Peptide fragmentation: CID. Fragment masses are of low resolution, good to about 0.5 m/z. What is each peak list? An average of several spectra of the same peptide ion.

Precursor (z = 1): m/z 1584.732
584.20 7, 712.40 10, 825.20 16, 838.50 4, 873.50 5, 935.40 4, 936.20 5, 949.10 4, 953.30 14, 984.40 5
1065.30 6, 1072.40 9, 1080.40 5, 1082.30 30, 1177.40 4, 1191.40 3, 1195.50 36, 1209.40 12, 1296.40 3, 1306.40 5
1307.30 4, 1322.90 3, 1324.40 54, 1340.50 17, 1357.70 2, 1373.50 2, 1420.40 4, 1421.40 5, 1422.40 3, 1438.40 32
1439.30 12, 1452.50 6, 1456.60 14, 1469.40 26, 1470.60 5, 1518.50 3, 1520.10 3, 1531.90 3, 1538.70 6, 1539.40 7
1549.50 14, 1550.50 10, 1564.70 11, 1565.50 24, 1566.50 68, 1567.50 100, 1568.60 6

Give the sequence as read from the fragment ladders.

The precursor has m/z 1584.732 and charge 1+, which gives a neutral mass of 1583.725 Da.

Start at 19.018 (water plus a proton) and follow the y series from the C-terminus:
y 1072.40: +1053.38 = a stretch of undetermined residues
y 1209.40: +137.00 = H
y 1340.50: +131.10 = M
y 1469.40: +128.90 = E
From: last y ion; to: whole peptide (MH+); difference: 115.33 = D

With a proton (1.007) as the starting point, the b ladder from the N-terminus reads:
b 825.20: +824.19 = a stretch of undetermined residues
b 953.30: +128.10 = K/Q
b 1082.30: +129.00 = E
b 1195.50: +113.20 = L/I
b 1324.40: +128.90 = E
b 1438.40: +114.00 = N
From the last b ion to the whole peptide (MH+ - H2O): 128.32 = K/Q

b 825.20 plus y 1072.40 differs from the neutral mass plus two protons by 311.86 = maybe R + R

Reading, N- to C-terminus: DEMH<gap 311.86>(K/Q)ELEN(K/Q) (unresolved stretches are given as masses). I and L are not distinguished.

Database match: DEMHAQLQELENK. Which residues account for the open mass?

The gap of 311.86 is AQL, calculated 312.180.
The peptide's calculated mass is 1583.725 Da.

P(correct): 0.99
Marked peaks: 825.20 is b7; 953.30 is b8; 1072.40 is y9; 1082.30 is b9; 1177.40 is b10-H2O; 1195.50 is b10; 1209.40 is y10; 1306.40 is b11-H2O; 1307.30 is b11-H2O M+1; 1324.40 is b11; 1340.50 is y11; 1438.40 is b12; 1439.30 is b12 M+1; 1469.40 is y12; 1470.60 is y12 M+1; 1566.50 is precursor-H2O; 1567.50 is precursor-NH3